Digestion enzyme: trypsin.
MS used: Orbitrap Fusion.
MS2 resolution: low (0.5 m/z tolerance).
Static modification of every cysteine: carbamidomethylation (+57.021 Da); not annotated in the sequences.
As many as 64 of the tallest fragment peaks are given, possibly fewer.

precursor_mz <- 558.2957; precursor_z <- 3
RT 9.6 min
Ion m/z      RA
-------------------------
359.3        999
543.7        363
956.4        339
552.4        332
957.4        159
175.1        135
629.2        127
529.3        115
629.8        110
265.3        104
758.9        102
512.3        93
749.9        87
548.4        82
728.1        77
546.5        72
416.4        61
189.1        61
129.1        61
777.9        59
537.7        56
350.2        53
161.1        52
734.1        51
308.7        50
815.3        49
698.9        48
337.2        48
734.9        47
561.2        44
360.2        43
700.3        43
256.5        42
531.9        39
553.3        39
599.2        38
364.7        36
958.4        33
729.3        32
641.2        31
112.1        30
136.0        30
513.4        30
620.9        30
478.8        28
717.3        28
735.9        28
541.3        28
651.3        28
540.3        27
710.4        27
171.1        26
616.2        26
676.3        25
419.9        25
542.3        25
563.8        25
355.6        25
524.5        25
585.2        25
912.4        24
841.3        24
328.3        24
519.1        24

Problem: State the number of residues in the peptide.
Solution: Residues: 15.

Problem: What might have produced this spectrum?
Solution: TSARPQSIDTSPTRR
Conf.: very high, 99%
Runners-up: none

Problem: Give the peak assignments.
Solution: y1 175.1; y4 529.3; y4^2+ 265.3; y5 616.2; y6 717.3; y6^2+ 359.3; y11^2+ 629.2; b2 189.1; b6 641.2; b7^2+ 364.7; b8 841.3; b9 956.4; b9^2+ 478.8; b14^2+ 749.9; y4-NH3 512.3; b2-H2O 171.1; a2 161.1; precursor-H2O^3+ 552.4; b9 isotope 957.4